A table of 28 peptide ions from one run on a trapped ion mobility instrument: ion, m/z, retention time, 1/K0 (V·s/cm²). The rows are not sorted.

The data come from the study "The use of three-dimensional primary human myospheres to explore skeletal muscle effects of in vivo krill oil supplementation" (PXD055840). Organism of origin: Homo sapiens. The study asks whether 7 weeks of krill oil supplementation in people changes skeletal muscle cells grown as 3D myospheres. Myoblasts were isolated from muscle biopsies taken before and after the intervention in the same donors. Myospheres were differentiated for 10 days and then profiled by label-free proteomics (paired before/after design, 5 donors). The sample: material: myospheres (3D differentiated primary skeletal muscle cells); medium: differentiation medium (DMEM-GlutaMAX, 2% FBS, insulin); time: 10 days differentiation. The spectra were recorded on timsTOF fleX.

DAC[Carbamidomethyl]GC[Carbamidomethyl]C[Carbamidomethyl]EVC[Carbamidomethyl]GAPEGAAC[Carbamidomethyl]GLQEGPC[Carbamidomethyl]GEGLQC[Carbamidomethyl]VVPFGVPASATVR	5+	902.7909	37.1	1.073
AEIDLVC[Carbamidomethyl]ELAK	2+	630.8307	32.4	0.934
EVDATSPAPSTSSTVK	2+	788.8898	11.2	0.971
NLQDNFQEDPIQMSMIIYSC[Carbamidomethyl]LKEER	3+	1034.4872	41.9	1.157
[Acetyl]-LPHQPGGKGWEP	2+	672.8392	17.0	0.917
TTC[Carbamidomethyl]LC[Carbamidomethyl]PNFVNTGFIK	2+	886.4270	33.0	1.075
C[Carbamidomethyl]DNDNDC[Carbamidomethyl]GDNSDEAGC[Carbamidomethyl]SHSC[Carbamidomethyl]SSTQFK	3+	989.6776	9.0	0.949
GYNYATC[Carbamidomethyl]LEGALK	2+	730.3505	30.1	0.980
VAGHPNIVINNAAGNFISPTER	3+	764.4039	27.2	0.874
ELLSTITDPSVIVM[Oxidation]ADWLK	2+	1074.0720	41.9	1.235
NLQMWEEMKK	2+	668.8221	22.6	0.941
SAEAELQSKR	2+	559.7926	7.1	0.860
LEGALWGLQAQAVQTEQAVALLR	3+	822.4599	42.0	1.051
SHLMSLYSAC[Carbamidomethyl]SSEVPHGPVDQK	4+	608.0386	22.3	0.873
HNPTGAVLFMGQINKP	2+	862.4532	28.1	1.046
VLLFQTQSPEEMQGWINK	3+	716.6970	36.5	0.925
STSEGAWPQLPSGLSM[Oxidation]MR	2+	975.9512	33.6	1.107
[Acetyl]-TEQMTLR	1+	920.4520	20.6	1.275
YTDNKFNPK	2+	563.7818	7.9	0.879
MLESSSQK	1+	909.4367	9.0	1.273
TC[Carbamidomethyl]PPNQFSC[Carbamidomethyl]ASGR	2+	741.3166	12.7	0.945
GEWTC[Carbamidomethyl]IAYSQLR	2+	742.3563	30.0	0.978
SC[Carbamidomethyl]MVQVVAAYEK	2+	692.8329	26.4	0.942
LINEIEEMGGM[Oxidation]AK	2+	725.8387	25.4	0.958
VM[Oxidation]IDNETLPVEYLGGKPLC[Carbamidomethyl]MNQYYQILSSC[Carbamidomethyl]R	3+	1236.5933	39.3	1.138
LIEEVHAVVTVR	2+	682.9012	22.6	0.958
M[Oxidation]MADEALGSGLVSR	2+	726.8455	24.2	0.974
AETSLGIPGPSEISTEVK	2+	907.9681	30.1	1.089